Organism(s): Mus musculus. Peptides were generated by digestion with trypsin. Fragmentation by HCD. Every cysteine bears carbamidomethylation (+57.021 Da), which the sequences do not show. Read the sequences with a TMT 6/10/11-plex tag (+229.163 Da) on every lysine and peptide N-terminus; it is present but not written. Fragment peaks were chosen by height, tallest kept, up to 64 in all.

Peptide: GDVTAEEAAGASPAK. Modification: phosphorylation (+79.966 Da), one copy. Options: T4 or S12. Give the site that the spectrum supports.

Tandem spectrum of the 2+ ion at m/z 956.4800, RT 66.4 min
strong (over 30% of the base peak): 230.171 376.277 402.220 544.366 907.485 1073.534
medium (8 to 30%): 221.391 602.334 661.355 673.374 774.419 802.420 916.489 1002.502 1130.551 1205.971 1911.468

Position of the modification: S12. Written out: GDVTAEEAAGAS[+79.9663]PAK. b8 at 1002.502, b9 at 1073.534 and b10 at 1130.551 can be matched with the modification on S12, but not with it on T4.

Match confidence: 0.99
Identified fragments:
376.277 → y1
544.366 → y3
402.220 → b2
602.334 → b4
673.374 → b5
802.420 → b6
1002.502 → b8
1073.534 → b9
1130.551 → b10
774.419 → a6
907.485 → precursor-98^2
230.171 → whole tag